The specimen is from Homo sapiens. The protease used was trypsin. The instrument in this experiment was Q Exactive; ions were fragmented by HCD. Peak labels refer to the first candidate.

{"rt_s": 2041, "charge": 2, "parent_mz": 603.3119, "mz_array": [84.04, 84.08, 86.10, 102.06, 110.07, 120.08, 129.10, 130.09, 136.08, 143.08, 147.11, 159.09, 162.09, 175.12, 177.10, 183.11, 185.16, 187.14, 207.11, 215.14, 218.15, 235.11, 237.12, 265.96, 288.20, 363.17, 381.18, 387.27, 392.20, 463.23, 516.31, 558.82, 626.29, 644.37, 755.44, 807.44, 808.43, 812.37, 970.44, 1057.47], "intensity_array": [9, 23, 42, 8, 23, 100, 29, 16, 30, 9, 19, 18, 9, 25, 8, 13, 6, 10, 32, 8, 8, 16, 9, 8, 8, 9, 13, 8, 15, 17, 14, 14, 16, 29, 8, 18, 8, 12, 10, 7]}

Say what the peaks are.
{"84.04": "a1+", "86.10": "immonium L/I", "102.06": "immonium E", "136.08": "immonium Y", "175.12": "y1+", "183.11": "a2+", "288.20": "y2+", "381.18": "b4-H2O+", "387.27": "y3+", "516.31": "y4+", "644.37": "y5+", "807.44": "y6+"}

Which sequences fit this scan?
[-17.0265]-QVSTYQEVIR
Confidence in the match: high, 99%
Other possibilities: nothing close